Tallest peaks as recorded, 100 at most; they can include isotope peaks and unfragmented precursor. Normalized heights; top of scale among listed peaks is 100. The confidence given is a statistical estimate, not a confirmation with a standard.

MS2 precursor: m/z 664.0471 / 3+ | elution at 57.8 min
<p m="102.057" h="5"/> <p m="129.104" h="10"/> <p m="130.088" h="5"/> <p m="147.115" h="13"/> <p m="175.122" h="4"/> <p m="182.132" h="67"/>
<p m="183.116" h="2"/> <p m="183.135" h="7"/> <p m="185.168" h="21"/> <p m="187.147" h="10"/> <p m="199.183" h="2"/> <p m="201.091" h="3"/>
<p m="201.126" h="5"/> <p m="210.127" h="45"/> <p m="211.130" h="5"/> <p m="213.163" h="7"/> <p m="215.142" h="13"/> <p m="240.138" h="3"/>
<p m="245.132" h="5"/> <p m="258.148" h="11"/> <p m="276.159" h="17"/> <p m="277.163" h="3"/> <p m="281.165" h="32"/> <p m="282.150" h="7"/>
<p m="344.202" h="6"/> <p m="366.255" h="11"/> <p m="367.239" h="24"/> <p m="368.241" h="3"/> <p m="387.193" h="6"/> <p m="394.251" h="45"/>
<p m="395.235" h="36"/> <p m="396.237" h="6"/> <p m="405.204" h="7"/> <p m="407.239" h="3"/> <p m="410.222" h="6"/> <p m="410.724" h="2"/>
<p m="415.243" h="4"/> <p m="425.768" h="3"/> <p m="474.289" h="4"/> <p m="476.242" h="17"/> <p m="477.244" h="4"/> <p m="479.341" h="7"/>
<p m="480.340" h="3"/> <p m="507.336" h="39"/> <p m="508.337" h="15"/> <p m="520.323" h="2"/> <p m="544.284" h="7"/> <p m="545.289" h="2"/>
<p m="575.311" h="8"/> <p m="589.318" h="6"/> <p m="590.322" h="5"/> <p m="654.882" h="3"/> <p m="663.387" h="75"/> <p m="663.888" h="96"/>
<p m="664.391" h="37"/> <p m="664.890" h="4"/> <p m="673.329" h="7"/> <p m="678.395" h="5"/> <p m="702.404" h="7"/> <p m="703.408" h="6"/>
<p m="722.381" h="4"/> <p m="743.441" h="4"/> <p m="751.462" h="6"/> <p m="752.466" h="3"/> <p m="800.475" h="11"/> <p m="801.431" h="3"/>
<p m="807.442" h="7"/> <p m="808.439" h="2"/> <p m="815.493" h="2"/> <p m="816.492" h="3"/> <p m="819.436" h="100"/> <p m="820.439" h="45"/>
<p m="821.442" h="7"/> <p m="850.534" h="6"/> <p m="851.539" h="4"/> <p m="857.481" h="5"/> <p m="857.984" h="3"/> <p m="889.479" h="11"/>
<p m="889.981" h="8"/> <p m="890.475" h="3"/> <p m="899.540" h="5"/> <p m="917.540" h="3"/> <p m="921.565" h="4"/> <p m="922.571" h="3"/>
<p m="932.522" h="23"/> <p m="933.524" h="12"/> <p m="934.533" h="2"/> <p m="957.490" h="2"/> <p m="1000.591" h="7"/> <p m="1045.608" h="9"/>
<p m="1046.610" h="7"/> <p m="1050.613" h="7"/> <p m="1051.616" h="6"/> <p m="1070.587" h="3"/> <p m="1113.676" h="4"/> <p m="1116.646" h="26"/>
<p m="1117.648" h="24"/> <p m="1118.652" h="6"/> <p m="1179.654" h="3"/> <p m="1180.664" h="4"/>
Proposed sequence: LVSEGIDKDLIESAIM[Oxidation]LK
Conf.: good
Competing matches: -
Mods: oxidation on M16
Calculated mass: 1989.0704 Da
Ions assigned:
147.115 y1+
407.239 y3+
520.323 y4+
678.395 y6+
807.442 y7+
889.479 y16++
213.163 b2+
1070.587 b10+
129.104 y1-H2O+
130.088 y1-NH3+
743.441 y7-CH4SO+
857.481 y16-CH4SO++
185.168 a2+
102.057 E immonium
808.439 y7+ isotope
857.984 y16-CH4SO++ isotope
889.981 y16++ isotope
890.475 y16++ 2nd isotope

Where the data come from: Proteins were digested with trypsin. MS instrument: Q Exactive HF-X | fragmentation: HCD.